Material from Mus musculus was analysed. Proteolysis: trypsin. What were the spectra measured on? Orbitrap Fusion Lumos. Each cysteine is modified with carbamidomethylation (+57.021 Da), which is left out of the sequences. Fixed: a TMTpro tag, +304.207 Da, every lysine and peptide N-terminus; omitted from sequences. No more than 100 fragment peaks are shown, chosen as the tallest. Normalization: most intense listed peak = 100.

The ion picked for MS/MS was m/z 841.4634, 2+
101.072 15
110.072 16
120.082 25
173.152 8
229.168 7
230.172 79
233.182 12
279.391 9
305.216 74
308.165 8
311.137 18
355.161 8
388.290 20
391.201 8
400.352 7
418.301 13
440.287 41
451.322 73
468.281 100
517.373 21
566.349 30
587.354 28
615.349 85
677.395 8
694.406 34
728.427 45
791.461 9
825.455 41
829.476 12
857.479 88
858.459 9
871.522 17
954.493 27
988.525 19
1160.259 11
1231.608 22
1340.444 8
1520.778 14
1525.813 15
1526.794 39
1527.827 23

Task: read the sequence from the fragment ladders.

For the precursor at m/z 841.4634 in charge state 2+, the neutral mass is 1680.912 Da.

Stepping through the y ions from the C-terminus, beginning from water plus a proton (19.018):
y1 451.322: +432.304 = K(+304.21)
y2 566.349: +115.027 = D
y3 694.406: +128.057 = Q
y4 825.455: +131.049 = M
y5 954.493: +129.038 = E
What remains between the final y ion and the whole peptide (MH+)? 727.43 = a gap that this step does not resolve

b ladder (N-terminus first), start = proton (1.007):
b1 468.281: +467.274 = Y with the terminal +304.21
b2 615.349: +147.068 = F
b3 728.427: +113.078 = L/I
b4 857.479: +129.052 = E
b5 988.525: +131.046 = M
b7 1231.608: +243.083 = maybe D + Q, or E + N, or G + W; order not shown
Whole peptide (MH+, less water) minus the last b ion: 432.30 = K(+304.21)

Record: peptide YFLEMQDK, matched; mass 1680.904 Da, calculated. Caveat: nothing in these steps tells L from I.

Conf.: 0.99
Labelled peaks: 468.281 [b1], 857.479 [b4], 615.349 [b2], 305.216 [whole tag], 451.322 [y1], 728.427 [b3], 440.287 [a1], 825.455 [y4], 694.406 [y3], 566.349 [y2], 587.354 [a2], 954.493 [y5], 120.082 [immonium F], 1231.608 [b7], 988.525 [b5], 101.072 [immonium Q]